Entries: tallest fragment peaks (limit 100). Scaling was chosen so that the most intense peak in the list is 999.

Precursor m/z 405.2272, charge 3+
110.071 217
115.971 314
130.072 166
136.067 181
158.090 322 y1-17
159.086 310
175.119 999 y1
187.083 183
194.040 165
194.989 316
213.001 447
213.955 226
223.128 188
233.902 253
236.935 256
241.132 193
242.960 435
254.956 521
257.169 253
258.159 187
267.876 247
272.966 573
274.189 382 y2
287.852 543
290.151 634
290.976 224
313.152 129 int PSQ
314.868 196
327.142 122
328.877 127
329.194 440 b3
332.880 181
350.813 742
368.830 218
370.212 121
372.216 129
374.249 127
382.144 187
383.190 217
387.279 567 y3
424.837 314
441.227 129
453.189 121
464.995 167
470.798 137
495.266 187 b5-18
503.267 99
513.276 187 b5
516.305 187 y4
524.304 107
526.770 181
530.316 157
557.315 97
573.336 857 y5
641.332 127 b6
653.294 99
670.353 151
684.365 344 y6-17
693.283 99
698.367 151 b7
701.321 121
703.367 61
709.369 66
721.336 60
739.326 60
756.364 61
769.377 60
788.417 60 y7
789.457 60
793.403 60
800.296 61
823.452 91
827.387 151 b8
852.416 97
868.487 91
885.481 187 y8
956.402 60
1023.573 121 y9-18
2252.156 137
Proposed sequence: ATRPSQGEIVR, almost certain, 99%
Theoretical neutral mass: 1212.6575 Da; Explained intensity: 30%; Cleavages seen: 8 of 10; Source protein: D-inositol 3-phosphate glycosyltransferase (mshA, Q8NTA6); Residues: 48-58; Measured neutral mass: 1212.660 Da; Order not fixed by the main ion series: A1-R3

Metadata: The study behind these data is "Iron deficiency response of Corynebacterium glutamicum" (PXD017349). Sample organism: Corynebacterium glutamicum ATCC 13032. Sample conditions: strain: ATCC 13032; genotype: wild type; material: cells; medium: glucose minimal medium; time: late exponential phase; treatment: regular iron; dose: 36 µM iron. The proteins had been digested by trypsin. MS used: TripleTOF 6600.